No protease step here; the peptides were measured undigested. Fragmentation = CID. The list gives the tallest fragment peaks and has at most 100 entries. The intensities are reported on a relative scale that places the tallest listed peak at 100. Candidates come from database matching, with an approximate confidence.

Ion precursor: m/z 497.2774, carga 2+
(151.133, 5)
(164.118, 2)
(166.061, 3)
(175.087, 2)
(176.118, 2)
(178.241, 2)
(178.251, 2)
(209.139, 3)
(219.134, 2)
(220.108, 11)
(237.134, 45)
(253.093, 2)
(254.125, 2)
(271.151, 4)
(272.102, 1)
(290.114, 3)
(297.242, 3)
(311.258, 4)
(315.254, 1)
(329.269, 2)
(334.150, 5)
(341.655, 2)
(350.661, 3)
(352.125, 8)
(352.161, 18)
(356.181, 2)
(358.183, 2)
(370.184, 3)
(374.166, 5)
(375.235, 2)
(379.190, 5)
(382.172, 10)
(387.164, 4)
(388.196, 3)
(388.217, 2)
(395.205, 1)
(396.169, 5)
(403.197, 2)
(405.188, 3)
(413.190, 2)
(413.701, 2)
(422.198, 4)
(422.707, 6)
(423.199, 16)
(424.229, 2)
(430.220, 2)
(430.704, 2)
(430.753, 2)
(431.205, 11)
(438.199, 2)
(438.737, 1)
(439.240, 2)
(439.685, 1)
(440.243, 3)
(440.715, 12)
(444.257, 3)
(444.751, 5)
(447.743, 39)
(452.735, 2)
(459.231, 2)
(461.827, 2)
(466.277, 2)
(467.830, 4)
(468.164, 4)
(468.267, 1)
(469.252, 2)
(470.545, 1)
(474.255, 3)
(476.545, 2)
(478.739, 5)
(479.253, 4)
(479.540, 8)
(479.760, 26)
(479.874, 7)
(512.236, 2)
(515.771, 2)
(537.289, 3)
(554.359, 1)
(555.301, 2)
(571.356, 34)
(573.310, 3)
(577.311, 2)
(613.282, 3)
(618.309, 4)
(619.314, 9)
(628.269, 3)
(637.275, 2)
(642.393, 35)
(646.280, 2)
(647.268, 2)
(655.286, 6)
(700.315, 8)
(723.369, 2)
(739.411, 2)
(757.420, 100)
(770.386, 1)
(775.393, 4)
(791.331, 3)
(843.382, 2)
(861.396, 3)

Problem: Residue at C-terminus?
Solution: Leucine or isoleucine (L/I)

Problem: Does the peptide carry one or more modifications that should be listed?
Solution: No modification to report.

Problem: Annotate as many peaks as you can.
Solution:
* 219.134 = y2
* 375.235 = y3
* 571.356 = y5
* 642.393 = y6
* 757.420 = y7
* 447.743 = y8^2
* 237.134 = b2
* 352.161 = b3
* 423.199 = b4
* 619.314 = b6
* 388.217 = b7^2
* 739.411 = y7-18
* 438.737 = y8-18^2
* 334.150 = b3-18
* 405.188 = b4-18
* 209.139 = a2
* 395.205 = a4
* 253.093 = internal HD
* 439.240 = y8-18^2+i

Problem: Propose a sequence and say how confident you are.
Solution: {"VHDAPVRSL": 0.99}

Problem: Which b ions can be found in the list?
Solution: b2, b3, b4, b6 and b7.

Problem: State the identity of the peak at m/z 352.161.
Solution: m/z 352.161 is assigned as b3, that is, the first 3 residues (VHD), charge 1+.